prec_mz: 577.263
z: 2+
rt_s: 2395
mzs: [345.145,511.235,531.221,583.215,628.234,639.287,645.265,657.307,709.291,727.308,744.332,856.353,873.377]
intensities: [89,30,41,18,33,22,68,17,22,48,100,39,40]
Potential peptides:
- SEQWNVEVY	firm, 99%
Mods: none | Elemental formula: C52H72N12O18 | Monoisotopic mass: 1152.5088 Da | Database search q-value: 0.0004 | Order taken from the database: S1-Q3, V8-Y9
Explained peaks: b6 = 744.332; b3 = 345.145; b5 = 645.265; b6-NH3 = 727.308; b4 = 531.221; b7 = 873.377; b7-NH3 = 856.353; b5-NH3 = 628.234

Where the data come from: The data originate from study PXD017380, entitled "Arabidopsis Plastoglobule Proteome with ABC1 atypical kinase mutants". The sample was prepared from Arabidopsis thaliana. Protease for the digest: trypsin. Measurements were performed with Q Exactive as the instrument.